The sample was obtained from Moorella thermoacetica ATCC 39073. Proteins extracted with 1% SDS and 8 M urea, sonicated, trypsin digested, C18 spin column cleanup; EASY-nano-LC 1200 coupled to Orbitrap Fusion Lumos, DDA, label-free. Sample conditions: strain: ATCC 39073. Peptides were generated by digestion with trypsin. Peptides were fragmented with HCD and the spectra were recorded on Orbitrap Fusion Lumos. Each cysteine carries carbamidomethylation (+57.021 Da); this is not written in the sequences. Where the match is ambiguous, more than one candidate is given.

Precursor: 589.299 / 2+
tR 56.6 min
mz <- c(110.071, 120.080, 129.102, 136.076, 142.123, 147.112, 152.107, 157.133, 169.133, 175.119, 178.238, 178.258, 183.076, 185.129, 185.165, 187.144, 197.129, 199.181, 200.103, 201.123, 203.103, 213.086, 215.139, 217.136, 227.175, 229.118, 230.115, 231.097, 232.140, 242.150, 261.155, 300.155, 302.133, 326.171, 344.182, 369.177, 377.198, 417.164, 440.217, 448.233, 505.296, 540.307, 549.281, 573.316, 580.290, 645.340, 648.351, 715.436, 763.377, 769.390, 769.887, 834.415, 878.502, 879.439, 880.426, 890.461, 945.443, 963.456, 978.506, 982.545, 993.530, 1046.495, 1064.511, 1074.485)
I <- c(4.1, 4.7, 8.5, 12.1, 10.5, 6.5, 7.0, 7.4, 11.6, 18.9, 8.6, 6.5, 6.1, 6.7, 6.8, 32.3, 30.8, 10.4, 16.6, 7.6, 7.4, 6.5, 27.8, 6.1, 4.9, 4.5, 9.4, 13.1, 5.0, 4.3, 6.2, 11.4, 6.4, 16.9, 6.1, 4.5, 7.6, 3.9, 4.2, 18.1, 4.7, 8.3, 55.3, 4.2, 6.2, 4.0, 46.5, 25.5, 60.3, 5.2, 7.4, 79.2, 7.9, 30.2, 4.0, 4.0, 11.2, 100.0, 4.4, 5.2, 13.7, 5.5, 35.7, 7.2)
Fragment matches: 175.119 y1 | 377.198 y3 | 448.233 y4 | 549.281 y5 | 648.351 y6 | 763.377 y7 | 834.415 y8 | 963.456 y9 | 1064.511 y10 | 215.139 b2 | 344.182 b3 | 945.443 y9-H2O | 1046.495 y10-H2O | 197.129 b2-H2O | 326.171 b3-H2O | 187.144 a2 | 580.290 prec-H2O++ | 201.123 VT internal | 203.103 TE-CO internal | 213.086 TE-H2O internal | 231.097 TE internal | 302.133 TEA internal | 417.164 TEAD internal
Peptide: LTEADVTAAMR, 99%
Mods: none
Formula: C48H84N14O18S
Calculated monoisotopic mass: 1176.5809 Da
Share of listed intensity explained: 65%
Cleavages seen: 9 of 10
Apparently also in the isolation window: IADYPLTSGLK (2+), giving 147.112 y1 | 185.129 b2 | 300.155 b3 | 505.296 y5 | 715.436 y7 | 878.502 y8 | 993.530 y9